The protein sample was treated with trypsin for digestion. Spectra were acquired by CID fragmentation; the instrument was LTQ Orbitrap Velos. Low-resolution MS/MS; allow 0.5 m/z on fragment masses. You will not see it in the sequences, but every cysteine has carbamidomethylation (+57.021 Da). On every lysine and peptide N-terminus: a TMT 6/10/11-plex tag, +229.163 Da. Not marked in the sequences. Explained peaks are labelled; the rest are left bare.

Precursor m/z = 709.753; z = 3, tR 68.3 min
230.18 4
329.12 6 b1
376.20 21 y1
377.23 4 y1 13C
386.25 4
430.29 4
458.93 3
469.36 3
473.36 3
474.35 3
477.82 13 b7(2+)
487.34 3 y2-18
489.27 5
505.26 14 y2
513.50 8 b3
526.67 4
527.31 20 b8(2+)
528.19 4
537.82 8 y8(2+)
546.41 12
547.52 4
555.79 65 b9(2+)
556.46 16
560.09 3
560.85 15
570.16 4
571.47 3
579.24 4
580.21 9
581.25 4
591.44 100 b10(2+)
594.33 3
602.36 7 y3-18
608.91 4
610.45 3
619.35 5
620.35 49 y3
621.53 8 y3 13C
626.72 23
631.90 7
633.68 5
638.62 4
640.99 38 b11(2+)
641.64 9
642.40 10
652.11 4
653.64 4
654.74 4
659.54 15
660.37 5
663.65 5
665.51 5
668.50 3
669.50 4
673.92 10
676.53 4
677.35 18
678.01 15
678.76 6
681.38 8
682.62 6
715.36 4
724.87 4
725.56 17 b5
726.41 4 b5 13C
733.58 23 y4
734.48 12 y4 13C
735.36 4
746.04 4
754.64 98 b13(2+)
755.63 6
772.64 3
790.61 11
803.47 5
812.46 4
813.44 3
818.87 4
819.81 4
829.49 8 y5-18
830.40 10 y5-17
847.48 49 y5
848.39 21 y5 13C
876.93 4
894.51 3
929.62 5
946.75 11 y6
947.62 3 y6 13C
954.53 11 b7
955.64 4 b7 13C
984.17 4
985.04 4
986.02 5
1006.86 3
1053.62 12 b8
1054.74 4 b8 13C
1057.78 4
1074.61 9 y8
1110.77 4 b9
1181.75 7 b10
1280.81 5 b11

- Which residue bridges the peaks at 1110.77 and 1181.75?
  gap=70.98; residue=alanine (A); residue mass=71.04

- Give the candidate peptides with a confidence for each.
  {"VALLVNDVGAVNLDEK": "99%"}

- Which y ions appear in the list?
  y1, y2, y3, y4, y5, y6 and y8.